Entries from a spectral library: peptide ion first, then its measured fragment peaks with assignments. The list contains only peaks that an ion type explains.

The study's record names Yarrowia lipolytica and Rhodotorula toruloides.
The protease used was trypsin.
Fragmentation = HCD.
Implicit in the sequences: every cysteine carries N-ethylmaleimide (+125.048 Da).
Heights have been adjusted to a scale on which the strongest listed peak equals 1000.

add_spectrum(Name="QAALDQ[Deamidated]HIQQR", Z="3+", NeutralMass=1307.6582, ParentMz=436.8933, msms=[(110.070, 395, "imm H"), (143.081, 70, "int. AA"), (175.118, 136, "y1"), (182.092, 94, "b2-H2O"), (341.192, 342, "y5(2+)"), (374.174, 164, "b7-H2O(2+)"), (405.715, 372, "y6(2+)"), (414.207, 69, "y3-NH3"), (430.889, 938, "p-H2O(3+)"), (431.235, 475, "y3"), (454.719, 103, "y7-NH3(2+)"), (463.227, 1000, "y7(2+)"), (481.241, 298, "b5-H2O"), (519.770, 501, "y8(2+)"), (544.319, 548, "y4"), (555.287, 441, "y9(2+)"), (590.802, 135, "y10(2+)"), (610.289, 209, "b6-H2O"), (681.382, 201, "y5"), (810.427, 92, "y6"), (925.452, 124, "y7")])
Conf.: secure

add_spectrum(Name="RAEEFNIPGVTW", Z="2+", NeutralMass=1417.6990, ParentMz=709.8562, msms=[(120.080, 127, "imm F"), (155.081, 79, "int. PG"), (159.092, 46, "imm W"), (205.096, 218, "y1"), (254.150, 140, "int. PGV"), (288.133, 30, "y2-H2O"), (306.145, 511, "y2"), (355.197, 176, "int. PGVT"), (541.280, 61, "y5-H2O"), (559.287, 593, "y5"), (607.810, 36, "b11(2+)"), (633.298, 31, "b5"), (700.854, 52, "p-H2O(2+)"), (701.346, 27, "p-NH3(2+)"), (730.313, 34, "b6-NH3"), (747.343, 189, "b6"), (832.432, 514, "a7"), (860.425, 1000, "b7"), (1014.500, 179, "b9"), (1085.572, 232, "a10"), (1113.567, 576, "b10"), (1196.601, 39, "b11-H2O"), (1214.613, 233, "b11")])
Conf.: secure

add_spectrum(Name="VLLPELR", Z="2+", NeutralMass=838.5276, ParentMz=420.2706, msms=[(175.118, 54, "y1"), (185.164, 566, "a2"), (211.143, 17, "int. LP"), (213.159, 558, "b2"), (227.102, 15, "int. PE"), (257.652, 207, "y4(2+)"), (288.202, 205, "y2"), (314.194, 84, "y5(2+)"), (326.243, 31, "b3"), (340.186, 23, "int. LPE"), (417.246, 44, "y3"), (497.271, 52, "y4-NH3"), (514.298, 1000, "y4"), (609.370, 17, "y5-H2O"), (610.354, 22, "y5-NH3"), (627.382, 670, "y5"), (740.466, 173, "y6")])
Conf.: secure